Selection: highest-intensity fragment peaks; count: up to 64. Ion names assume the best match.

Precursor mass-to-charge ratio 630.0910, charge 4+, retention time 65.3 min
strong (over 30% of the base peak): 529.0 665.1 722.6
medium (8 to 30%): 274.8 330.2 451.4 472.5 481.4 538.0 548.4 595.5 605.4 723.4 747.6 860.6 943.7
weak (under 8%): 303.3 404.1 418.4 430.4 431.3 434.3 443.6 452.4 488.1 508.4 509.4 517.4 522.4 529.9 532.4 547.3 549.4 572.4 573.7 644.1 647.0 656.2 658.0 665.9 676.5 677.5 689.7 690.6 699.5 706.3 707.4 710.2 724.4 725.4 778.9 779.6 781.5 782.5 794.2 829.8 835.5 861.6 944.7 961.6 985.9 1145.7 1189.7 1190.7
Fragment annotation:
ion	m/z
y1	451.4
y2	548.4
y2++	274.8
y3	605.4
y4	676.5
y10++	665.1
y11++	722.6
b2	547.3
b4	747.6
b5	860.6
b6	961.6
b6++	481.4
b7++	538.0
b8	1189.7
b8++	595.5
b6-H2O	943.7
y1 isotope	452.4
y2 isotope	549.4
b5 isotope	861.6
b6-H2O isotope	944.7
b8 isotope	1190.7
Candidates:
* [+304.2054]-ELAEITLDPPPNC[+57.0215]SAGPK[+304.2054]: 99%
Formula: C96[13C]14H181N27[15N]2O35S
Theoretical neutral mass: 2516.3406 Da
Mass error: -2.3 ppm
Cleavages seen: 10 of 17
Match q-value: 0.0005
Observed mass: 2516.335 Da

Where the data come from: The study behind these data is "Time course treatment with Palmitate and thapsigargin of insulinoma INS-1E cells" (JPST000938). The sample was sourced from Rattus rattus. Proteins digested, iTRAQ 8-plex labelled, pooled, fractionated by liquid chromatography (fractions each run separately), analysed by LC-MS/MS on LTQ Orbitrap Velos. Sample details: material: INS-1E insulinoma cells; strain: INS-1E. The digesting enzyme was trypsin. The spectra come from LTQ Orbitrap Velos, and fragmentation was by CID. Low-resolution MS/MS; allow 0.5 m/z on fragment masses.